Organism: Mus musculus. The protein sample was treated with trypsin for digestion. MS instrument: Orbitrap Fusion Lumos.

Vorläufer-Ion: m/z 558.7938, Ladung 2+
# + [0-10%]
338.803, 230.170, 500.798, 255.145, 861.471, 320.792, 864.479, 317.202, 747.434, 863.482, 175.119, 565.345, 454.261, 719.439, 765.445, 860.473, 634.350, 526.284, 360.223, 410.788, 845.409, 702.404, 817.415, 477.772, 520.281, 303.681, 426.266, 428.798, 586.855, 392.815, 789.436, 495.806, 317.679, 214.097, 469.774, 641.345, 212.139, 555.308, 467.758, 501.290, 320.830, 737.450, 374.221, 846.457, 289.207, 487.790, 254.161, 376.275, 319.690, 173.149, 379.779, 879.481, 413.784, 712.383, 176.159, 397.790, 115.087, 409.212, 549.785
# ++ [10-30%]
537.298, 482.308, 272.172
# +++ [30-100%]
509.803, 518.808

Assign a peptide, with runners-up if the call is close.
(+229.16)-SHT(+79.97)PIPR (confidence 99%)

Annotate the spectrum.
prec-H3PO4²⁺ 509.803 | b3-H3PO4 537.298 | y4 482.308 | y2 272.172 | intact tag 230.170 | y2-NH3 255.145 | b1 317.202 | b5-H3PO4 747.434 | y1 175.119 | y5-H3PO4 565.345 | b2 454.261 | b4-H3PO4 634.350 | b5 845.409 | y6-H3PO4 702.404 | a5 817.415 | a2 426.266 | b4-H3PO4²⁺ 317.679 | b5-H3PO4²⁺ 374.221 | a1 289.207 | y2-H2O 254.161 | prec-H2O²⁺ 549.785

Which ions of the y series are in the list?
y1, y2 and y4.

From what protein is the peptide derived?
Myozenin-3 (Myoz3, Q8R4E4), residues 177 to 183.

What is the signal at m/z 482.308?
At m/z 482.308: y4, corresponding to the last 4 residues (PIPR), charge 1+.